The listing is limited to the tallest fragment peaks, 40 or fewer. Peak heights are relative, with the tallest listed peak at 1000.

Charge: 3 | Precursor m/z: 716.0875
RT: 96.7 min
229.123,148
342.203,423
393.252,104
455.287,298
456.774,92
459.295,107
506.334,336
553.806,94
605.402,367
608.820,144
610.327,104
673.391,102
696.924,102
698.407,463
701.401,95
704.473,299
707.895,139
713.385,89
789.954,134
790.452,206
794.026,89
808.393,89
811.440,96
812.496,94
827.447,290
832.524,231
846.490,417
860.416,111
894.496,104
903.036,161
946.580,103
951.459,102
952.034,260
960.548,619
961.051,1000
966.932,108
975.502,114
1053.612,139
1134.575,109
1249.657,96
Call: LIDLLDKLEFNQVVIFVK
Confidence: moderate
Close rivals: LLDLLDKLEFNQVVIFVK - very low
Measured neutral mass: 2145.241 Da
Ion assignments, taking the likeliest candidate:
  393.252 y3
  506.334 y4
  605.402 y5
  704.473 y6
  832.524 y7
  946.580 y8
  789.954 y13++
  846.490 y14++
  903.036 y15++
  960.548 y16++
  342.203 b3
  455.287 b4
  1053.612 b9
  952.034 y16-NH3++
  713.385 b12-NH3++
  459.295 internal-VVIF
  790.452 y13++ 13C
  961.051 y16++ 13C

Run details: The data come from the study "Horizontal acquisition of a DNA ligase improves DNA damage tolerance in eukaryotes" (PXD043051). Origin (species): Adineta vaga. Sample details: material: whole animal soluble protein extract. The digesting enzyme was trypsin. The instrument in this experiment was timsTOF Pro.